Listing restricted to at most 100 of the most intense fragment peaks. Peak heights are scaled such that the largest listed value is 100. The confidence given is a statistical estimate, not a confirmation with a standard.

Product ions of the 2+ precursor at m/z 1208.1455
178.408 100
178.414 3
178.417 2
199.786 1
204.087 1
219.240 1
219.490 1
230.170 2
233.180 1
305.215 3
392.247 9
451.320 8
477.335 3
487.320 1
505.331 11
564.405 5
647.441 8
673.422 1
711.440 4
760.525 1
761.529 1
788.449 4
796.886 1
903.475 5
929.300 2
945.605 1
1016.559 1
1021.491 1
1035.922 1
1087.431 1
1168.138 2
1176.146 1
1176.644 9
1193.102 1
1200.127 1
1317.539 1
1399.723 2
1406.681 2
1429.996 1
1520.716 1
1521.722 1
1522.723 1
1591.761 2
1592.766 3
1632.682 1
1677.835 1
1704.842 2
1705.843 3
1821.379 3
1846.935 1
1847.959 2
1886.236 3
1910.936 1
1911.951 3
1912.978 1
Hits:
  [TMTpro]-SLPADDLC[Carbamidomethyl]TENAIM[Oxidation]LK[TMTpro] [99%]
Modified residues: a TMTpro tag on the N-terminus, carbamidomethylation on C8, oxidation on M14 and a TMTpro tag on K16; Elemental formula: C91[13C]14H177N21[15N]4O34S2; Calculated monoisotopic mass: 2414.2682 Da; Explained intensity: 36%; Cleavages seen: 12 of 15; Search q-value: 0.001; Protein match: Cytoplasmic dynein 1 heavy chain 1 (DYNC1H1, Q14204); Location: 3566-3581; Taxon: Homo sapiens; Measured neutral mass: 2414.276 Da; Termini: one end was not made by the enzyme; Residues whose order the peaks leave open: P3-A4, C8-E10
Ion assignments: b2+ at 505.33, b1+ at 392.25, y1+ at 451.32, y3-CH4SO+ at 647.44, b6+ at 903.48, y2+ at 564.41, b5+ at 788.45, y3+ at 711.44, b12+ 13C at 1592.77, a2+ at 477.34, b13+ 13C at 1705.84, intact tag at 305.22, b10+ at 1406.68, b13+ at 1704.84, b12+ at 1591.76, y9+ at 1399.72, b2-H2O+ at 487.32, b11+ 13C2 at 1522.72, b7+ at 1016.56, precursor-CH4SO++ at 1176.15, b11+ 13C at 1521.72, b11+ at 1520.72, b4+ at 673.42, y6-CH4SO+ at 945.61, y4-CH4SO+ at 760.53

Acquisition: This one is from Homo sapiens. Conditions of this sample: strain: HCT116; material: cell lysate; extract: soluble fraction after 48-58 °C heat gradient; multiplexed treatments: water control, O-acetyl-ADP-ribose, ADP-ribose, nicotinamide, NAD, AMP (1 mM each). The enzyme used for digestion was trypsin. The measurements used Orbitrap Fusion Lumos as the mass spectrometer and HCD for fragmentation.